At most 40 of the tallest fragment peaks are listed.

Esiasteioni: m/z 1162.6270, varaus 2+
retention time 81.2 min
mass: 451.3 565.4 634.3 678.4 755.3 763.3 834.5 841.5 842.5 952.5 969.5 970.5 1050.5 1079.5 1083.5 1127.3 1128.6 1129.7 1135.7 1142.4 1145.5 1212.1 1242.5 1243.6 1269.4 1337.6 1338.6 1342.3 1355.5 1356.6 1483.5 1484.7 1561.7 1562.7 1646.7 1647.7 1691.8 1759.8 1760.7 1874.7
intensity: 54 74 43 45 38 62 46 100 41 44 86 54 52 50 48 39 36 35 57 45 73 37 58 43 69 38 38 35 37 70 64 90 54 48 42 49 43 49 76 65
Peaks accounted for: 451.3 (y1 +K[TMTpro]) | 565.4 (y2 +N) | 678.4 (y3 +L) | 841.5 (y4 +Y) | 969.5 (y5 +Q) | 1561.7 (y10) | 634.3 (b3 +[TMTpro]-SIE) | 763.3 (b4 +E) | 834.5 (b5 +A) | 1242.5 (b8 +C[Carbamidomethyl]FT) | 1355.5 (b9 +L) | 1483.5 (b10 +Q) | 1646.7 (b11 +Y) | 1759.8 (b12 +L) | 1337.6 (b9-H2O) | 842.5 (y4 isotope) | 970.5 (y5 isotope) | 1243.6 (b8 isotope) | 1562.7 (y10 isotope) | 1647.7 (b11 isotope)
Best match: [TMTpro]-SIEEAC[Carbamidomethyl]FTLQYLNK[TMTpro]
Estimated confidence: 0.99
Other candidates: none found
Mods: a TMTpro tag on the N-terminus, carbamidomethylation on C6 and a TMTpro tag on K14; Elemental formula: C92[13C]14H168N20[15N]4O31S; Calculated mass: 2323.2379 Da; Error: +0.7 ppm; Explained intensity: 51%; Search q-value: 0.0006; Precursor neutral mass: 2323.239 Da; Order not shown by the fragments: S1-E3, C6-T8

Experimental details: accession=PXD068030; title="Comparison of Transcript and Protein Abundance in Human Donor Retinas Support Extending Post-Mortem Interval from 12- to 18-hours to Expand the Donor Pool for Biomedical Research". Organism: Homo sapiens. Experimental condition: material: retina (macular punch inferior to fovea); mixed in multiplex: post-mortem interval 12 h and 18 h, 7 donors; fraction: high pH fraction 31% acetonitrile. Digested with trypsin. Recorded with CID fragmentation (instrument: Orbitrap Eclipse). MS2 resolution: low (0.5 m/z tolerance).